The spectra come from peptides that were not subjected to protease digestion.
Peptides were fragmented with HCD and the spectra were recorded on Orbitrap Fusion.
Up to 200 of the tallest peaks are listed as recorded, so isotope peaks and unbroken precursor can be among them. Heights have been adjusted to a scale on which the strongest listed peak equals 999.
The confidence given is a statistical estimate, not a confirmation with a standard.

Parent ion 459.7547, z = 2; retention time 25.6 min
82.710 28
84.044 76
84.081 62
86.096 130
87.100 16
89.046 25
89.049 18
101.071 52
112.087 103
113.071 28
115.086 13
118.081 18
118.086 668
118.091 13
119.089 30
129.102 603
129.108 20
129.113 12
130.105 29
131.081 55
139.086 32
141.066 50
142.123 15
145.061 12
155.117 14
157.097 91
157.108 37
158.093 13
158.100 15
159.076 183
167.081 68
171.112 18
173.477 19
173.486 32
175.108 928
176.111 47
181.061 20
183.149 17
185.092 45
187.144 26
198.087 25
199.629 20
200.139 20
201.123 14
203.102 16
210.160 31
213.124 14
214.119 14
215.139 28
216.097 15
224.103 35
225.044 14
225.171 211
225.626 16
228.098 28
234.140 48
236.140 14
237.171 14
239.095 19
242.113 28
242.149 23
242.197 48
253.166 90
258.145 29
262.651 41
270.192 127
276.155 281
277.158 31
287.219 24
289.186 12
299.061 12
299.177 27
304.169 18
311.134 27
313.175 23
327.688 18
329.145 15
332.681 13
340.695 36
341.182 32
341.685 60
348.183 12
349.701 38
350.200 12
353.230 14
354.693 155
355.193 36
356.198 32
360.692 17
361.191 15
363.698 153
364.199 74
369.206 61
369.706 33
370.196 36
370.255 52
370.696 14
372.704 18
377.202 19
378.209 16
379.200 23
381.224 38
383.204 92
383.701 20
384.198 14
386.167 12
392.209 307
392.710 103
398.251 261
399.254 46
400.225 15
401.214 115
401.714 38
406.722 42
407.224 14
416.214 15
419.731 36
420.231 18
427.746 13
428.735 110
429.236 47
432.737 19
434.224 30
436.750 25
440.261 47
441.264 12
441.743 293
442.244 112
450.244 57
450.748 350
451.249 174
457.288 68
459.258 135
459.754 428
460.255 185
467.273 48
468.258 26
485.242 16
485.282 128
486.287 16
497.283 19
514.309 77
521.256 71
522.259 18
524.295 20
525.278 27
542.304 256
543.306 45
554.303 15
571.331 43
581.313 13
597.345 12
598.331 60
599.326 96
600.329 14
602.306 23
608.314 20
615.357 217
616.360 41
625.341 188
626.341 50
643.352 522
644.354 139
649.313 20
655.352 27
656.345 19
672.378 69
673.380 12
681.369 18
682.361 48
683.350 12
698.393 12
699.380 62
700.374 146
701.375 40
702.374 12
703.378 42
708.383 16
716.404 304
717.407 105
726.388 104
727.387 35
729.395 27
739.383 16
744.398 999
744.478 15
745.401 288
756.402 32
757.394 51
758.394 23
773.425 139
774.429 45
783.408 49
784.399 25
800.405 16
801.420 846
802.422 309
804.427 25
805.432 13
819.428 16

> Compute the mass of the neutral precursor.
(m/z − 1.00728) × 2 = 917.495 Da.

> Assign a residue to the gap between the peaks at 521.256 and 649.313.
A gap of 128.057 fits glutamine (Q), residue mass 128.059.

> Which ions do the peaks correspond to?
y1 +V 118.09, y2 +G 175.11, y3 +T 276.16, y4 +T 377.20, y5 +G 434.22, y6 +S 521.26, y7 +Q 649.31, b2 +RL 270.19, b3 +Q 398.25, b4 +S 485.28, b5 +G 542.30, b6 +T 643.35, b7 +T 744.40, b7^2 372.70, b8 +G 801.42, b8^2 401.21, y2-H2O 157.10, y3-H2O 258.15, y5-H2O 416.21, b2-NH3 253.17, b3-NH3 381.22, b4-H2O 467.27, b4-NH3 468.26, b4-H2O^2 234.14, b5-H2O 524.30, b5-NH3 525.28, b5-H2O^2 262.65, b6-H2O 625.34, b6-H2O^2 313.18, b7-H2O 726.39, b7-H2O^2 363.70, b8-H2O 783.41, b8-NH3 784.40, b8-H2O^2 392.21, a1 129.11, a2 242.20, a3 370.26, a4 457.29, a5 514.31, a6 615.36, a7 716.40, a8 773.43, precursor-H2O^2 450.75, precursor^2 459.75, GT-CO internal 131.08, GT-H2O internal 141.07, SG internal 145.06, GT internal 159.08, TT-H2O internal 185.09, QS-H2O internal 198.09, TT internal 203.10, QS internal 216.10, LQ internal 242.15, imm(Q-NH3) 84.04, imm(L/I) 86.10, imm(Q) 101.07, imm(R-NH3) 112.09, imm(L/I) 13C 87.10, y1 13C 119.09, y2-H2O 13C 158.10, y2 13C 176.11, y3 13C 277.16, b7-H2O^2 13C 364.20, b8-H2O^2 13C 392.71, b3 13C 399.25, b8^2 13C 401.71, precursor-H2O^2 13C 451.25, precursor^2 13C 460.26, b4 13C 486.29, y6 13C 522.26, b5 13C 543.31, a6 13C 616.36, b6-H2O 13C 626.34, b6 13C 644.35, a7 13C 717.41, b7-H2O 13C 727.39, b7 13C 745.40, a8 13C 774.43, b8 13C 802.42

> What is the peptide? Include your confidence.
  RLQSGTTGV | 99%

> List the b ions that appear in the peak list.
b2, b3, b4, b5, b6, b7 and b8.